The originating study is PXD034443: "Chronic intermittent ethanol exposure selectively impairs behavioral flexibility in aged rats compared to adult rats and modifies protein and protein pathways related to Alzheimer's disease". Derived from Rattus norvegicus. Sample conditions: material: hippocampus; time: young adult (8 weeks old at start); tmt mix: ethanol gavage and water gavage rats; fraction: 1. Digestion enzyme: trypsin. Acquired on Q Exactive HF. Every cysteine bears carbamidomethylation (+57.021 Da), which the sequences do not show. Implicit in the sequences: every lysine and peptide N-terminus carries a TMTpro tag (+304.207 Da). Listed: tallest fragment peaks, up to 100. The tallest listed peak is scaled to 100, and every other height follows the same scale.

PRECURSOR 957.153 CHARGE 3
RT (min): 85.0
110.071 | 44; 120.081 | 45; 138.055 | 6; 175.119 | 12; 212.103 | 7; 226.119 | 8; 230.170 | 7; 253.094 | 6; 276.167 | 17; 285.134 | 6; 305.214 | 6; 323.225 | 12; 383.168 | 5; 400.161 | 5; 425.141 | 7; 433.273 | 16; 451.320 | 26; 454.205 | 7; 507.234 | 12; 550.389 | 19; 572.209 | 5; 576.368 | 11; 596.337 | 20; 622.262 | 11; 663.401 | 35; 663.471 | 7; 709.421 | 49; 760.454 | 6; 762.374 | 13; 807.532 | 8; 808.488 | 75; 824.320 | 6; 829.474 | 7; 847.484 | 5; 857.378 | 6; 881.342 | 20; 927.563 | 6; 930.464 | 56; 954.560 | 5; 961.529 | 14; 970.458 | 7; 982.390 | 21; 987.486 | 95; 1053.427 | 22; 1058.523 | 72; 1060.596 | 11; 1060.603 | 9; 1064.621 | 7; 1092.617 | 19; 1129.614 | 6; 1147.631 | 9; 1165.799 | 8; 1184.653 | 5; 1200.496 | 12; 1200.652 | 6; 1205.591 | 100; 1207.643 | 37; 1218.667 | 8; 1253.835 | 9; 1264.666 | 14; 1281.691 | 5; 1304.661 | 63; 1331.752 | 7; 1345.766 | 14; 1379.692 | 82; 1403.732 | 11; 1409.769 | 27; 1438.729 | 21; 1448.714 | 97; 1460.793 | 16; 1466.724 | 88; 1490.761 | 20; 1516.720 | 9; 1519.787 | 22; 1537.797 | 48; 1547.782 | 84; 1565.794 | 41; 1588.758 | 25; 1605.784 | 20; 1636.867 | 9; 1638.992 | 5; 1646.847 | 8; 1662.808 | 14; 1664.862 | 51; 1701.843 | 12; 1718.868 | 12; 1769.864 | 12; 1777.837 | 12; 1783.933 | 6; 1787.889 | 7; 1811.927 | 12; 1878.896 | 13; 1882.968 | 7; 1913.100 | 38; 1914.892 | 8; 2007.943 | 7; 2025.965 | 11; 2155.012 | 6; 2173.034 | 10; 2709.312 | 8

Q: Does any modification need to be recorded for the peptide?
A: Nope.

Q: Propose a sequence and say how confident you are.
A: QYLVFHDGDSVVFAGPAGNSVETR
Assignment confidence: 99%

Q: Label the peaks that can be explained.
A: immonium H = 110.071, immonium F = 120.081, y(1) = 175.119, int. AGP = 226.119, int. HD = 253.094, y(2) = 276.167, int. FH = 285.134, intact tag = 305.214, int. FHD = 400.161, int. HDGD = 425.141, b(1) = 433.273, b(2) = 596.337, b(3) = 709.421, y(7) = 762.374, b(4) = 808.488, y(9) = 930.464, y(10)-NH3 = 970.458, y(10) = 987.486, y(11) = 1058.523, a(6) = 1064.621, b(6) = 1092.617, y(12) = 1205.591, b(7) = 1207.643, b(8) = 1264.666, y(13) = 1304.661, b(9) = 1379.692, y(14) = 1403.732, a(10) = 1438.729, b(10)-H2O = 1448.714, b(10) = 1466.724, y(15) = 1490.761, a(11) = 1537.797, b(11)-H2O = 1547.782, b(11) = 1565.794, y(16)-NH3 = 1588.758, y(16) = 1605.784, a(12) = 1636.867, b(12)-H2O = 1646.847, y(17) = 1662.808, b(12) = 1664.862, y(18) = 1777.837, a(13) = 1783.933, b(13) = 1811.927, b(14) = 1882.968, y(19) = 1914.892

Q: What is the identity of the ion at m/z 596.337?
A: The m/z 596.337 peak is b(2), meaning the first 2 residues (QY), charge 1+.

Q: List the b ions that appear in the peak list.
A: b1, b2, b3, b4, b6, b7, b8, b9, b10, b11, b12, b13 and b14.

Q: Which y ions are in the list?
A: y1, y2, y7, y9, y10, y11, y12, y13, y14, y15, y16, y17, y18 and y19.